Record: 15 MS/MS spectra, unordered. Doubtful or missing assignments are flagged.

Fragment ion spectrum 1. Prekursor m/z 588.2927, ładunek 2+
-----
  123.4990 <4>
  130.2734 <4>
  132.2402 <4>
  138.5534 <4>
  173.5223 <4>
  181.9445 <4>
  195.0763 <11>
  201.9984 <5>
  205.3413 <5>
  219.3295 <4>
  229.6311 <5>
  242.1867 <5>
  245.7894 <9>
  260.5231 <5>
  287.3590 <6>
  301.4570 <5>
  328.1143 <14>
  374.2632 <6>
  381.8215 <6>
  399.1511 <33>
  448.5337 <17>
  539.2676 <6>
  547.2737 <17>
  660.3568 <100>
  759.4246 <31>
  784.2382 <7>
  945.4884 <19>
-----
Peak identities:
y5	547.2737
y6 +I	660.3568
y7 +V	759.4246
y9 +DA	945.4884
b3-H2O	328.1143
b4-H2O	399.1511
Best match: ETDAVIEDGVK - good

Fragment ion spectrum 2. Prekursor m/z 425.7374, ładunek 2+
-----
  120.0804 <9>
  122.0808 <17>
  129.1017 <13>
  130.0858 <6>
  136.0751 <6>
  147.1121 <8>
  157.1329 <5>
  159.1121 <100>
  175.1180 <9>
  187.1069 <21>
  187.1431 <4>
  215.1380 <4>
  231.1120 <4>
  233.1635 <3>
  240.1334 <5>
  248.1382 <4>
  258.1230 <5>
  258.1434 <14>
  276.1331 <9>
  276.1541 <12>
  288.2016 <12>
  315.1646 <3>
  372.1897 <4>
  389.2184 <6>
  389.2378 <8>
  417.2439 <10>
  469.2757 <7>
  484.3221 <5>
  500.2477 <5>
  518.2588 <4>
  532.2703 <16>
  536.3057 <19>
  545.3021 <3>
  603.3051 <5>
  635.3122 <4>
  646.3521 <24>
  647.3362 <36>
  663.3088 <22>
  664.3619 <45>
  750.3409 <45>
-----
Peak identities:
y1 +K	147.1121
y2 +E	276.1541
y3 +I	389.2378
y4 +F	536.3057
y5 +Q	664.3619
b2 +SV	187.1069
b3 +Q	315.1646
y1-H2O	129.1017
y1-NH3	130.0858
y2-H2O	258.1434
y5-H2O	646.3521
y5-NH3	647.3362
a2	159.1121
int QF-CO	248.1382
int QF	276.1331
int QFI	389.2184
int QFIE	518.2588
imm F	120.0804
Best match: SVQFIEK - firm

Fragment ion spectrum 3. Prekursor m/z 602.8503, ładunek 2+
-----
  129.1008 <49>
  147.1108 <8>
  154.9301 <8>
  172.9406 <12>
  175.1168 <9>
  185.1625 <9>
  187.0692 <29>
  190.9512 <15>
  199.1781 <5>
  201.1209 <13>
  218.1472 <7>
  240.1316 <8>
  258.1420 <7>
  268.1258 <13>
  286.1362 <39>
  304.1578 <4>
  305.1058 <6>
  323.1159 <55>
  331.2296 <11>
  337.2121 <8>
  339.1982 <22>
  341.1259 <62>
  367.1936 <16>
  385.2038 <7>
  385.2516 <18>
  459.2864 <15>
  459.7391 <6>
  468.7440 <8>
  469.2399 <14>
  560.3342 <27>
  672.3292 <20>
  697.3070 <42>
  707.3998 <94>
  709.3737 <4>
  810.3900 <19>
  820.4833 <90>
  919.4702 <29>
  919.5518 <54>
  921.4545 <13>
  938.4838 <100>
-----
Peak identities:
y1 +K	147.1108
y2 +A	218.1472
y3 +L	331.2296
y5 +GA	459.2864
y6 +T	560.3342
y7 +F	707.3998
y8 +I	820.4833
y9 +V	919.5518
b2 +EG	187.0692
b3 +V	286.1362
b4 +V	385.2038
y1-H2O	129.1008
y2-NH3	201.1209
b3-H2O	268.1258
b4-H2O	367.1936
a3	258.1420
Best match: EGVVIFTGALAK - firm

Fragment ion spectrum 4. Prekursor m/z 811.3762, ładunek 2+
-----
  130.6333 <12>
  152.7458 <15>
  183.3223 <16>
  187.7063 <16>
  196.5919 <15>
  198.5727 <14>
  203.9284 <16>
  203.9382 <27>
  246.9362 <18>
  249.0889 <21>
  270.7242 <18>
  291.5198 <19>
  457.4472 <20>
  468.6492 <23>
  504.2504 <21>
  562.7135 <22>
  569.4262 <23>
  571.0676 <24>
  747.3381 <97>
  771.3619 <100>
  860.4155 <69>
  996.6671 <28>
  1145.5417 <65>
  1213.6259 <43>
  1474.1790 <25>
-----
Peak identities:
y5	504.2504
y8 +GAD	747.3381
y9 +I	860.4155
y12 +DAV	1145.5417
b2 +TM[Oxidation]	249.0889
Best match: TM[Oxidation]EVDAVIGADGANSR - good

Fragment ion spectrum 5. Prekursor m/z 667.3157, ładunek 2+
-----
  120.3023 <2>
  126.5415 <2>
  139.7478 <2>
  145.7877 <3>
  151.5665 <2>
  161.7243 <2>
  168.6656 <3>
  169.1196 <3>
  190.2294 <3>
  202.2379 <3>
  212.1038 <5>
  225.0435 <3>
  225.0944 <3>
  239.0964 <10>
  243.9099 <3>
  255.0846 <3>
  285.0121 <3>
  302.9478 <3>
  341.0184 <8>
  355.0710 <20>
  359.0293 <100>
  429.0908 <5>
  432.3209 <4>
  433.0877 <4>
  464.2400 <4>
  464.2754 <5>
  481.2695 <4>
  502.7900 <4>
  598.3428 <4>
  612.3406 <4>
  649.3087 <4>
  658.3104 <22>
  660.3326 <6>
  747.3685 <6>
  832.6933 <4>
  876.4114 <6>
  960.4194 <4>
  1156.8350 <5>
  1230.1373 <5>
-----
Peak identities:
y6	660.3326
y7 +S	747.3685
y8 +E	876.4114
b2-H2O	212.1038
precursor-H2O²⁺	658.3104
Best match: QTVEESPNSNTK - good

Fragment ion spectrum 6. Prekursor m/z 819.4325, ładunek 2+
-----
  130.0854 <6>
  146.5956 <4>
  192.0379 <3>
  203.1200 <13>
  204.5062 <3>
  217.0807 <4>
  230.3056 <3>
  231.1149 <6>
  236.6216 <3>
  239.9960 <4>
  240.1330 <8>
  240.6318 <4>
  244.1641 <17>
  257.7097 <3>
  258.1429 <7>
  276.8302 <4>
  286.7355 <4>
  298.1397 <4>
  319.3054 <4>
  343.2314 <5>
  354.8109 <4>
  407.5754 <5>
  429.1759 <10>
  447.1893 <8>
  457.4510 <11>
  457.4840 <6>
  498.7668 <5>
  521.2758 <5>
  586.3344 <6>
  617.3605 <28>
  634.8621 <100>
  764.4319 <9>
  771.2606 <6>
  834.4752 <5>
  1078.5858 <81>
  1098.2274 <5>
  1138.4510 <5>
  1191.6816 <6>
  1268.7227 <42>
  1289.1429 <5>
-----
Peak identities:
y2 +PK	244.1641
y5 +PYL	617.3605
y6 +F	764.4319
y10	1078.5858
y11 +L	1191.6816
b2 +MV	231.1149
b4 +DT	447.1893
y1-NH3	130.0854
b4-H2O	429.1759
a2	203.1200
int DT	217.0807
int LGS-H2O	240.1330
int LGS	258.1429
int FPYL	521.2758
Best match: MVDTLGSAVFPYLPK - good

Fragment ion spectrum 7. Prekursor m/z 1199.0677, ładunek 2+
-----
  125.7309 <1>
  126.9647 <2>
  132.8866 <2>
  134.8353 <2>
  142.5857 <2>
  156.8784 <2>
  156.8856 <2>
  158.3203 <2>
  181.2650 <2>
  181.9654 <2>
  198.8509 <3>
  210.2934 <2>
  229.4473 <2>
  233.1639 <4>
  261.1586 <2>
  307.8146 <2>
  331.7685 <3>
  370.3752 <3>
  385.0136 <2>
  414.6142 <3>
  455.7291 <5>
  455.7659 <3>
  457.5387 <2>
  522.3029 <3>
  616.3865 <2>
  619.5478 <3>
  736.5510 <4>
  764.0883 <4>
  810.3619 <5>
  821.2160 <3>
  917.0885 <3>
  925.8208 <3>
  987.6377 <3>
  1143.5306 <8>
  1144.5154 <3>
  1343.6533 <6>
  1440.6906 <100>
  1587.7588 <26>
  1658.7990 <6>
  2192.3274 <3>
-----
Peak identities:
y4	522.3029
y11	1143.5306
y13 +SL	1343.6533
y14 +P	1440.6906
y15 +F	1587.7588
y16 +A	1658.7990
b2 +FL	261.1586
b7	810.3619
a2	233.1639
Best match: FLFDDTAFPSLSSSASSDLFSR - good

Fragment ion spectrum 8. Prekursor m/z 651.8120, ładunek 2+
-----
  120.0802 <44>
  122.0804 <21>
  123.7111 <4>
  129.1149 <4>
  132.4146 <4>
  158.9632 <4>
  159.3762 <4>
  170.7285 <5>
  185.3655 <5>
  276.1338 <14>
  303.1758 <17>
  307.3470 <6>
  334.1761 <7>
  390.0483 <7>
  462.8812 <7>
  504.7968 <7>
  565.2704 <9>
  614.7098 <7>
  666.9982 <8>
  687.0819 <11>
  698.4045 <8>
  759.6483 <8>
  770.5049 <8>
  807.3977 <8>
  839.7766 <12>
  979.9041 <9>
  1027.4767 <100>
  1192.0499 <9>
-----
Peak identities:
y3 +GAR	303.1758
y5 +FD	565.2704
y7 +LE	807.3977
y9 +GY	1027.4767
b2 +FQ	276.1338
int GYL	334.1761
imm F	120.0802
Best match: FQGYLEFDGAR - good

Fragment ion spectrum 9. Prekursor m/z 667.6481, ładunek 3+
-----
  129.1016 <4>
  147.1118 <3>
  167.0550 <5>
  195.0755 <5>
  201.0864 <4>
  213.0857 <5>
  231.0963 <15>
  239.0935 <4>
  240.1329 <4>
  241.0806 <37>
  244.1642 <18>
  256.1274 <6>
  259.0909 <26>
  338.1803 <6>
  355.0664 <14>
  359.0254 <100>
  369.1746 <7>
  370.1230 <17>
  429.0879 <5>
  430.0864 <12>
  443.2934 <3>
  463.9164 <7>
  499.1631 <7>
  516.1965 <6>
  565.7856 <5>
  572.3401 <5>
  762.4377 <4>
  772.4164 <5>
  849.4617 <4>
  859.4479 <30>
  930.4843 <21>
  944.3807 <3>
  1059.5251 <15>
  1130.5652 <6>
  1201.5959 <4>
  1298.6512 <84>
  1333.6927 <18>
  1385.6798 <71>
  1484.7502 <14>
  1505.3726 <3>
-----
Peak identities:
y1 +K	147.1118
y2 +P	244.1642
y4 +AK	443.2934
y5 +E	572.3401
y7 +AE	772.4164
y8 +S	859.4479
y9 +A	930.4843
y10 +E	1059.5251
y11 +A	1130.5652
y11²⁺	565.7856
y12 +A	1201.5959
y13 +P	1298.6512
y14 +S	1385.6798
y15 +V	1484.7502
b2 +EE	259.0909
y1-H2O	129.1016
b2-H2O	241.0806
b3-H2O	370.1230
b4-H2O	499.1631
a2	231.0963
int AE	201.0864
int PAA	240.1329
int SPA	256.1274
int PAAE	369.1746
Best match: EEEEVSPAAEASAEEAKPK - firm

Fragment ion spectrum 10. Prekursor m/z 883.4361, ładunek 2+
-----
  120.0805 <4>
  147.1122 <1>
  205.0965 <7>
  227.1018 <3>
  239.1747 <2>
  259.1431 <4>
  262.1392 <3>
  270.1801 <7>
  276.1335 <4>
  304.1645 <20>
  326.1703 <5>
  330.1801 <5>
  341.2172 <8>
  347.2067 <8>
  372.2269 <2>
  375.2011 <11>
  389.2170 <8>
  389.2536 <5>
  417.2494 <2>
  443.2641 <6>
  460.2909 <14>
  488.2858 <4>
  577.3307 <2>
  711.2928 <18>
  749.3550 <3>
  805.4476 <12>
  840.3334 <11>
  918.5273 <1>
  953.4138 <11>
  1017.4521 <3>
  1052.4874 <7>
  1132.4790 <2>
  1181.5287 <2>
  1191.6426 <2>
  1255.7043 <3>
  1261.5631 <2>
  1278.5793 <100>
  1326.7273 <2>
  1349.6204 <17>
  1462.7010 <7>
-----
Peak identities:
y1 +K	147.1122
y2 +D	262.1392
y6	711.2928
y7 +E	840.3334
y8 +L	953.4138
y9 +V	1052.4874
y10 +E	1181.5287
y11 +P	1278.5793
y12 +A	1349.6204
y13 +L	1462.7010
b2 +FG	205.0965
b3 +V	304.1645
b4 +L	417.2494
b5 +A	488.2858
y11-NH3	1261.5631
a4	389.2536
a5	460.2909
int PE	227.1018
int GVL	270.1801
int PEV	326.1703
int GVLA	341.2172
imm F	120.0805
Best match: FGVLAPEVLEGNYDDK - firm

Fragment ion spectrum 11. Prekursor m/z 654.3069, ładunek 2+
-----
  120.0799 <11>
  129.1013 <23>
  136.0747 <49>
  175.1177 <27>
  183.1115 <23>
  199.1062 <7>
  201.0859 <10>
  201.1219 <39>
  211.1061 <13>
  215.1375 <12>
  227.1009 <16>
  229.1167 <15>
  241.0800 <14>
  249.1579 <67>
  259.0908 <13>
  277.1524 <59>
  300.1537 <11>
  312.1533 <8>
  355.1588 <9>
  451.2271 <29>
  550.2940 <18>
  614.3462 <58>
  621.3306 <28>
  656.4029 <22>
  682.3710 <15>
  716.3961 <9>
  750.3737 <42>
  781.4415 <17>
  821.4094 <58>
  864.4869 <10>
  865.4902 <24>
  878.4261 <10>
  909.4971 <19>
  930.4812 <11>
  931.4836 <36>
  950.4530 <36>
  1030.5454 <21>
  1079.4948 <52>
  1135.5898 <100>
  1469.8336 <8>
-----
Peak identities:
y1 +R	175.1177
y3 +FE	451.2271
y4 +V	550.2940
y5 +A	621.3306
y6 +E	750.3737
y7 +A	821.4094
y8 +E	950.4530
y9 +E	1079.4948
b2 +EV	229.1167
b2-H2O	211.1061
a2	201.1219
int EAV	300.1537
imm F	120.0799
Best match: EVEEAEAVFER - firm

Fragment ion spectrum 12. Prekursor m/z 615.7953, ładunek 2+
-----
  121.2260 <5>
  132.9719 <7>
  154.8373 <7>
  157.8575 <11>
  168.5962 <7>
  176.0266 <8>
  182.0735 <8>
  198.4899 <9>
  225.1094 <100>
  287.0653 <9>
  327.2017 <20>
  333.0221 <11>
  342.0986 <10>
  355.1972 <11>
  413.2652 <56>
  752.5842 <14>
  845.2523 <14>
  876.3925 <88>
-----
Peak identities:
y8	876.3925
b4	355.1972
a4	327.2017
Best match: TPGVPGDETTEK - tentative

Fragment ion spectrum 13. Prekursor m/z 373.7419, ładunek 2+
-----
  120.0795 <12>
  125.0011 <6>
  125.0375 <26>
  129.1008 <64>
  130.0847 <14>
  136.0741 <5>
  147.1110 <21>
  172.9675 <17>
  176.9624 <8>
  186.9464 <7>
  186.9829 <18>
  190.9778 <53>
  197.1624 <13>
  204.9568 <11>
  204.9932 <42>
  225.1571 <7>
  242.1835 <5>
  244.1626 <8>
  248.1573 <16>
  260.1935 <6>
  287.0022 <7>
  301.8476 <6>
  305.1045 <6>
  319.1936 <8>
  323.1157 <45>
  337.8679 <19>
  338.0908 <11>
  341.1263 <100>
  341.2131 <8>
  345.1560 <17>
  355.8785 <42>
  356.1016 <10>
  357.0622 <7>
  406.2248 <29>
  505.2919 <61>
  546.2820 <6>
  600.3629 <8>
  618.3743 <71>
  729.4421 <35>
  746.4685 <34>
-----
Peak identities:
y1 +K	147.1110
y2 +T	248.1573
y3 +A	319.1936
y4 +S	406.2248
y5 +V	505.2919
y6 +L	618.3743
b2 +KL	242.1835
b6	600.3629
y1-H2O	129.1008
y1-NH3	130.0847
b2-NH3	225.1571
precursor	746.4685
Best match: KLVSATK - firm

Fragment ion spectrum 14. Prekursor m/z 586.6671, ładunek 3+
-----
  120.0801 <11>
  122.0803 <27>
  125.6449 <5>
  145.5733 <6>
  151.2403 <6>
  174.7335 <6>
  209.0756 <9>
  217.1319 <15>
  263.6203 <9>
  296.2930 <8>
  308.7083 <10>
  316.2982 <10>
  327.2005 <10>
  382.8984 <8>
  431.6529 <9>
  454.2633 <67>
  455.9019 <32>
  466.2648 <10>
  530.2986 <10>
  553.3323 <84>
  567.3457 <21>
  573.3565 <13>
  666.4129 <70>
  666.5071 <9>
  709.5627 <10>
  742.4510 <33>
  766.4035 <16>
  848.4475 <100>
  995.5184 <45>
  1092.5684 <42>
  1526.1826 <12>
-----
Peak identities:
y5	573.3565
y8 +GSM	848.4475
y9 +F	995.5184
y10 +P	1092.5684
b5	454.2633
b6 +V	553.3323
b7 +I	666.4129
int PTGVVI	567.3457
imm F	120.0801
Best match: VPTGVVIPFGSMELALK - good

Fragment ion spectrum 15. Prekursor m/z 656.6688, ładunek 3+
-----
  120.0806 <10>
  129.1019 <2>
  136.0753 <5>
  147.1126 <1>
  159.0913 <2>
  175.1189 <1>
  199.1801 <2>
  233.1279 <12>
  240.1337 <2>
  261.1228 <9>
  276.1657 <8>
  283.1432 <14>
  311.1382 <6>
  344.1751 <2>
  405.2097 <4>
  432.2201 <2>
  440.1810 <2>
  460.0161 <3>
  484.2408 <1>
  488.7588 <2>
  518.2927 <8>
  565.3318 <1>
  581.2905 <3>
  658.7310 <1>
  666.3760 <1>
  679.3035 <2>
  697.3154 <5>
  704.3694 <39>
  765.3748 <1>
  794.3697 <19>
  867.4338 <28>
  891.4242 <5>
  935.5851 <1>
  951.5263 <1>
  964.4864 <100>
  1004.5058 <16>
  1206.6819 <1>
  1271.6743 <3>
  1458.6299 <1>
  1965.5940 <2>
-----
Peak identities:
y1 +R	175.1189
y2 +T	276.1657
y3 +E	405.2097
y4 +L	518.2927
y5 +W	704.3694
y6 +Y	867.4338
y7 +P	964.4864
y10 +PPI	1271.6743
b2 +FY	311.1382
b3 +E	440.1810
b5 +KE	697.3154
b6 +P	794.3697
b7 +P	891.4242
b8 +I	1004.5058
y5-NH3²⁺	344.1751
b5-H2O	679.3035
a2	283.1432
int PY-CO	233.1279
int PY	261.1228
int EKEP	484.2408
imm F	120.0806
imm Y	136.0753
imm W	159.0913
Best match: FYEKEPPIPYWLETR - firm

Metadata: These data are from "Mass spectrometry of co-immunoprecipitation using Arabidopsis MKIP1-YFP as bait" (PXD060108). The sample under study is from Arabidopsis thaliana. The protein sample was treated with trypsin for digestion. The instrument in this experiment was Q Exactive. The software merged each recognised isotope cluster into one peak at charge 1.